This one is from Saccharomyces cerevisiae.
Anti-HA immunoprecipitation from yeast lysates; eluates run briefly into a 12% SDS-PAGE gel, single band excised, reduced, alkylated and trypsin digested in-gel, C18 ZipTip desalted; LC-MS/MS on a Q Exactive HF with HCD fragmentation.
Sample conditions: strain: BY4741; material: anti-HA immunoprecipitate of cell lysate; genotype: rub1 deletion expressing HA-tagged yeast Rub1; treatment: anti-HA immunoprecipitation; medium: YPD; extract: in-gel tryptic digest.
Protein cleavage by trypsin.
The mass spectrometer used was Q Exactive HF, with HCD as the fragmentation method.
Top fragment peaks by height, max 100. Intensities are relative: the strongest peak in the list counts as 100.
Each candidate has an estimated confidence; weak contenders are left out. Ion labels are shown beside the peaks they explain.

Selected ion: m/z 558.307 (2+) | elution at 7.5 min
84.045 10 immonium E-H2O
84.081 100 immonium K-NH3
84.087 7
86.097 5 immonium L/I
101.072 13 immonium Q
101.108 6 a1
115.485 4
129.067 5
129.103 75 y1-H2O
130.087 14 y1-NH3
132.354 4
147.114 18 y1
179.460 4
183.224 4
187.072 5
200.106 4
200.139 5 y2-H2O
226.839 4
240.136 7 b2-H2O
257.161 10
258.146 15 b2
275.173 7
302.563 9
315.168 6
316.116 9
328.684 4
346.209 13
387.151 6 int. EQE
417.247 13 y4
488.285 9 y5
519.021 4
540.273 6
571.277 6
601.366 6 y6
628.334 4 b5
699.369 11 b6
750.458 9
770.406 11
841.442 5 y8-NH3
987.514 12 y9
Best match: KEQEIAQAAK - 0.95; alternatively KEQEIAAQAK - 0.05
PTMs: none
Elemental formula: C47H82N14O17
Intensity explained: 71%
Bond coverage: 6 of 9
From protein: ADP-ribosylation factor-binding protein GGA2 (GGA2, P38817)
Position in protein: 193-202
Observed mass: 1114.599 Da
Residues the ladder does not order: Q3-E4, Q7-A9